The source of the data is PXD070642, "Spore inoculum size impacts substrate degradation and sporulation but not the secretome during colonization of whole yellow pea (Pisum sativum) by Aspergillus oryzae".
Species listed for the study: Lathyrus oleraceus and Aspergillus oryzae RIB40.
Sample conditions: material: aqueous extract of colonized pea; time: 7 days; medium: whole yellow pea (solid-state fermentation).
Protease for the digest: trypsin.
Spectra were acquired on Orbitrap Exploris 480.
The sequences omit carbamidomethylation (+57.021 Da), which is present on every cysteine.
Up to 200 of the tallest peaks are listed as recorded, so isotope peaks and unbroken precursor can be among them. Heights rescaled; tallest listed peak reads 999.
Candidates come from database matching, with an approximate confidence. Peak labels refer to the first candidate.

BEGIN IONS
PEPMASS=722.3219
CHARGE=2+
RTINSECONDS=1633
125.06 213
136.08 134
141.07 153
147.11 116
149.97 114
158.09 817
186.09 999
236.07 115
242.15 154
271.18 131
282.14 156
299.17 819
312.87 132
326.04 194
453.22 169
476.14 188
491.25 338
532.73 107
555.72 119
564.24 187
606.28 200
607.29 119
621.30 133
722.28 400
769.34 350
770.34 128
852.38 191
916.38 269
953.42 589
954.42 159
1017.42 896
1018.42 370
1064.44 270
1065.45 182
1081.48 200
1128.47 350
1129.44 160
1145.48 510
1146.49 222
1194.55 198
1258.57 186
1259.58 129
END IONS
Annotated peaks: y1+ 147.11; y4+ 491.25; y5+ 606.28; y6+ 769.34; y7+ 916.38; y8+ 1017.42; y9+ 1145.48; y10+ 1258.57; b2+ 186.09; b3+ 299.17; b8+ 953.42; y7-CH4SO+ 852.38; y9-NH3+ 1128.47; y9-H2O++ 564.24; b3-NH3+ 282.14; a2+ 158.09; a3+ 271.18; int LQ 242.15; imm Y 136.08; y6+ isotope 770.34; b8+ isotope 954.42; y8+ isotope 1018.42; y9+ isotope 1146.49; y10+ isotope 1259.58
Best hit: NALQTM[+15.9949]YDTQDK 0.99
Taxon: Aspergillus oryzae
Order not fixed by the main ion series: N1-A2, T9-D11